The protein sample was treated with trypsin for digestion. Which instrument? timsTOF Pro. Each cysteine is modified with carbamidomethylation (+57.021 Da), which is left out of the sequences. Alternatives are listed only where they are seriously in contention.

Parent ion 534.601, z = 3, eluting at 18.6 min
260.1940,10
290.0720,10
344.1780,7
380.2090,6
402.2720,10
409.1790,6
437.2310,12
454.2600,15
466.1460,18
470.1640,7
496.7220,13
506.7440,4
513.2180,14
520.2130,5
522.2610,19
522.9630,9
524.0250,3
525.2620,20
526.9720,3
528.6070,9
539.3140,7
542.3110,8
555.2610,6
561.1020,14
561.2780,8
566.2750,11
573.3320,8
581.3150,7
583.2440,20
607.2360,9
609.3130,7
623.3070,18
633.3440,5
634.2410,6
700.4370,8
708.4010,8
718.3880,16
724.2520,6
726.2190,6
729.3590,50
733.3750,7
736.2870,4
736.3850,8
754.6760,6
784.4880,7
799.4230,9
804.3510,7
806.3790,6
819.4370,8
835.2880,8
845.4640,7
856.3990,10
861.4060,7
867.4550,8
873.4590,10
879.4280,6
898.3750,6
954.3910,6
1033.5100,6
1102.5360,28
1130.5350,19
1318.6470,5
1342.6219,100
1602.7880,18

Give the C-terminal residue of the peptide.
Lysine, written K.

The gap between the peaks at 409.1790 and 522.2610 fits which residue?
The gap comes to 113.0820. The residue that fits is leucine or isoleucine (L/I), residue mass 113.0841.

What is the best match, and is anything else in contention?
HGDVITIHPCPDIK
Est. probability: 99%

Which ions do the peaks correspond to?
y2 at 260.1940, b4 at 409.1790, b8^2+ at 437.2310, y4-18 at 454.2600, int. PCPD at 470.1640, b5 at 522.2610, precursor-18^3+ at 528.6070, b6 at 623.3070, a7 at 708.4010, b7-18 at 718.3880, y6 at 729.3590, b7 at 736.3850, b8 at 873.4590, a10 at 1102.5360, b10 at 1130.5350, b12 at 1342.6219

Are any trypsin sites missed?
It has none.

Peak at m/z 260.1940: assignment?
The peak at m/z 260.1940 comes from y2, that is, the last 2 residues (IK), charge 1+.